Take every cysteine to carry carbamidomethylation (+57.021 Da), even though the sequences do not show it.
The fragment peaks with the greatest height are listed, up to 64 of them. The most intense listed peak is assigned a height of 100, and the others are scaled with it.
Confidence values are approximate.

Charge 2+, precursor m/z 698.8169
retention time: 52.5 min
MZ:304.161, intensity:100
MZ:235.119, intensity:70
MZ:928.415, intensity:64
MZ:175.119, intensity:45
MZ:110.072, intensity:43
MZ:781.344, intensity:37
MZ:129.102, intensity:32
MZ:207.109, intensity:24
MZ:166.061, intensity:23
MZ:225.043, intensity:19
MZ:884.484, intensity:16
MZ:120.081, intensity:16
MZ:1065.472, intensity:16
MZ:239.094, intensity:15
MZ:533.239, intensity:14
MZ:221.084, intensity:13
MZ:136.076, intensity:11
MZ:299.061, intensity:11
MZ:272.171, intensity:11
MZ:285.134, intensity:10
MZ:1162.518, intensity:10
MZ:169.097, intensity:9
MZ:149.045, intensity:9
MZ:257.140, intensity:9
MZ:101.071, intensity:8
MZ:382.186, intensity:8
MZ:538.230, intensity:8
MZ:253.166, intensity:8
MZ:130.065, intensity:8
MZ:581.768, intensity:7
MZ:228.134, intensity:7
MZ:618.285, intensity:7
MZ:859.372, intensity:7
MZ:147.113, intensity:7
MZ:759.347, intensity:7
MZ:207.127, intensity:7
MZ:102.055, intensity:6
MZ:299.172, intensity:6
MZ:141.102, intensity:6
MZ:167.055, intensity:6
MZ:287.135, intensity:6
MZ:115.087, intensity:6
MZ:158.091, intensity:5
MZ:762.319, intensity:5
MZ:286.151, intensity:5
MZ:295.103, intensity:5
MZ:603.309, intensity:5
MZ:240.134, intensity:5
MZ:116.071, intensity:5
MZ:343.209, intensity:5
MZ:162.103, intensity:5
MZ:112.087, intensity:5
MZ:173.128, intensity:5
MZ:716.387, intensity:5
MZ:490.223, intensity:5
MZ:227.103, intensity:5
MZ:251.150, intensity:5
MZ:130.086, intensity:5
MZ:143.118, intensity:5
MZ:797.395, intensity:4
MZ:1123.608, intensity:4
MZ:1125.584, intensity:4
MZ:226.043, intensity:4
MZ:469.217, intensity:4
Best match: SFPHFYQADER (0.99)
Elemental formula: C64H85N17O19
Precursor error: -1.1 ppm
Precursor neutral mass: 1395.619 Da
Fragment matches:
mz,ion
304.161,y2
235.119,internal PH
928.415,y7
175.119,y1
110.072,Imm-H
781.344,y6
207.109,a2
120.081,Imm-F
1065.472,y8
533.239,y8^2+
136.076,Imm-Y
285.134,internal HF
1162.518,y9
257.140,internal HF-CO
101.071,Imm-Q
382.186,internal FPH
538.230,b9-H2O^2+
581.768,y9^2+
618.285,y5
102.055,Imm-E
287.135,y2-NH3
158.091,y1-NH3
286.151,y2-H2O
112.087,Imm-R-NH3
490.223,y4
469.217,b4
Likely co-fragmented peptide: KTDDVEAM[Oxidation]SSQPALALDER/3 at m/z 698.00, with y5 603.309, y6 716.387, b7 759.347, y8 884.484

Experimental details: In terms of species, the sample is from Homo sapiens. Experimental condition: material: primary fibroblasts; treatment: interleukin 1-beta; extract: cytoplasmic fraction; method: Q Exactive, data-dependent, label-free. Frag. method: HCD.